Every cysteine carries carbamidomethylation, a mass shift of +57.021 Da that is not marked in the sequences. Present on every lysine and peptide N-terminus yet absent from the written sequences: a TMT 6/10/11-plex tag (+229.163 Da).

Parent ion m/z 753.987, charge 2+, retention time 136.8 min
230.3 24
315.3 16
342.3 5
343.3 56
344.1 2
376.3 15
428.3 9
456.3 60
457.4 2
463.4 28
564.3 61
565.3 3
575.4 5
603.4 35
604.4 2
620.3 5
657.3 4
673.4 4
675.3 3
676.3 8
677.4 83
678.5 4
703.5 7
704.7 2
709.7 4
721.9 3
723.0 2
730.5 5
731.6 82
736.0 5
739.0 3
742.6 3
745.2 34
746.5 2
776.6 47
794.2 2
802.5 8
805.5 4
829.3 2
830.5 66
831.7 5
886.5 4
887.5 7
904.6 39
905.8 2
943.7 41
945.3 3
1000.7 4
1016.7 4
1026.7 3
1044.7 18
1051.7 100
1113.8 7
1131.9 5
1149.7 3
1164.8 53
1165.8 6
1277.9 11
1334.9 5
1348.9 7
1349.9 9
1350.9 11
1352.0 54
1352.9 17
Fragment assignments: {"a1+": 315.3, "b1+": 343.3, "y1+": 376.3, "a2+": 428.3, "b2+": 456.3, "b2+ isotope": 457.4, "y2+": 463.4, "y3+": 564.3, "y3+ isotope": 565.3, "a3+": 575.4, "b3+": 603.4, "b3+ isotope": 604.4, "y4+": 677.4, "y4+ isotope": 678.5, "a4+": 703.5, "b4+": 731.6, "precursor-H2O++": 745.2, "y5+": 776.6, "a5+": 802.5, "b5+": 830.5, "b5+ isotope": 831.7, "y6-NH3+": 887.5, "y6+": 904.6, "b6+": 943.7, "a7+": 1016.7, "b7-H2O+": 1026.7, "b7+": 1044.7, "y7+": 1051.7, "b8-H2O+": 1113.8, "b8+": 1131.9, "y8+": 1164.8, "y8+ isotope": 1165.8}
Peptide candidates:
* LIFQVITSK (confidence 99%)
PTMs: only the fixed ones
Chemical formula: C66[13C]8H125N13[15N]2O17
Monoisotopic mass: 1505.9587 Da
Protein match: 26S proteasome regulatory subunit 6B (PAPYR_3139, A0ABQ8UPX1)
Residues: 2242-2250
Residues whose order the peaks leave open: none

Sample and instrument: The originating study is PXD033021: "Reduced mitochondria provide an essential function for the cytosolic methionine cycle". Sample source (organism): Paratrimastix pyriformis. Conditions of this sample: material: cells; tmt channels: differential centrifugation subcellular fractions (LOPIT). Cleaved with trypsin. Acquired on Orbitrap Fusion with CID. Fragment tolerance: 0.5 m/z.